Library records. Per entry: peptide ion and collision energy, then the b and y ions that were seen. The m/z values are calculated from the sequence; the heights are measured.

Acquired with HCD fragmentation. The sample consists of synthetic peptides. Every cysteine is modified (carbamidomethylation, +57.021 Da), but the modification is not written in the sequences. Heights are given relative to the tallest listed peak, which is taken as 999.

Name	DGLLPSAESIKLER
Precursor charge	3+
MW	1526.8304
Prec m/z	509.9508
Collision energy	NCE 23
m/z|интенсивность|отнесение
173.056|10|b2
175.119|4|y1
286.140|220|b3
304.162|1|y2
373.232|1|y6(2+)
399.224|58|b4
417.246|2|y3
437.753|1|y7(2+)
473.272|8|y8(2+)
496.277|1|b5
516.788|19|y9(2+)
545.341|4|y4
556.303|13|b11(2+)
565.314|999|y10(2+)
612.845|6|b12(2+)
621.856|289|y11(2+)
678.398|16|y12(2+)
745.457|4|y6
874.499|2|y7
945.536|3|y8
1032.568|4|y9
1129.621|1|y10
$$$$

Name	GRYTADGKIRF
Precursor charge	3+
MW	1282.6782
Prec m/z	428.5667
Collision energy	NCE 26
m/z|интенсивность|отнесение
166.086|39|y1
214.130|22|b2
275.143|12|b5(2+)
282.187|32|y4(2+)
310.698|999|y5(2+)
322.187|47|y2
332.656|13|b6(2+)
368.211|67|y6(2+)
377.193|12|b3
403.730|14|y7(2+)
435.271|446|y3
454.253|10|y8(2+)
478.241|79|b4
481.756|10|b9(2+)
535.785|28|y9(2+)
549.278|100|b5
559.807|11|b10(2+)
563.366|34|y4
620.388|107|y5
664.305|750|b6
721.326|86|b7
735.415|77|y6
806.452|17|y7
$$$$

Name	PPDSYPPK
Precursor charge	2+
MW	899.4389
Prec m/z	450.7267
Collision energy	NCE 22
m/z|интенсивность|отнесение
147.113|39|y1
195.113|47|b2
244.166|241|y2
310.140|53|b3
341.218|310|y3
397.172|15|b4
402.200|812|y7(2+)
560.235|527|b5
591.314|65|y5
657.288|124|b6
706.341|144|y6
754.341|17|b7
803.393|999|y7
$$$$

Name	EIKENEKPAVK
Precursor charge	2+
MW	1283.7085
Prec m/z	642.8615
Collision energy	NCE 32
m/z|интенсивность|отнесение
147.113|266|y1
246.181|165|y2
414.271|535|y4
500.271|103|b4
521.798|999|y9(2+)
542.366|230|y5
578.340|266|y10(2+)
785.452|337|y7
871.452|116|b7
914.494|550|y8
1042.589|344|y9
1138.610|173|b10
$$$$

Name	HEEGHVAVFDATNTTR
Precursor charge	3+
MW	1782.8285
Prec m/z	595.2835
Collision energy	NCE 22
m/z|интенсивность|отнесение
175.119|61|y1
295.620|124|b5(2+)
345.154|387|b6(2+)
380.672|846|b7(2+)
430.206|999|b8(2+)
463.222|108|y8(2+)
491.257|81|y4
503.741|249|b9(2+)
512.757|38|y9(2+)
561.254|384|b10(2+)
596.773|227|b11(2+)
597.809|46|y11(2+)
647.297|101|b12(2+)
663.342|207|y6
689.300|81|b6
754.842|50|b14(2+)
759.371|99|y14(2+)
760.337|95|b7
778.369|414|y7
823.892|62|y15(2+)
859.406|77|b8
925.437|509|y8
1024.506|191|y9
1095.543|153|y10
$$$$

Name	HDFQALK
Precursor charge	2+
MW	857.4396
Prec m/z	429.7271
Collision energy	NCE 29
m/z|интенсивность|отнесение
147.113|610|y1
253.093|489|b2
260.197|199|y2
264.614|234|b4(2+)
300.132|52|b5(2+)
331.234|134|y3
400.162|135|b3
459.293|30|y4
528.220|542|b4
599.257|999|b5
606.361|230|y5
712.341|194|b6
721.388|450|y6
$$$$

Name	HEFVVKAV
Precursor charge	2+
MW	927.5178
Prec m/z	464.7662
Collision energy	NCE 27
m/z|интенсивность|отнесение
118.086|98|y1
189.123|478|y2
267.109|556|b2
317.218|269|y3
370.708|73|b6(2+)
406.227|999|b7(2+)
414.177|172|b3
416.287|94|y4
513.246|487|b4
515.355|46|y5
612.314|974|b5
662.424|303|y6
740.409|269|b6
791.466|168|y7
811.446|25|b7
$$$$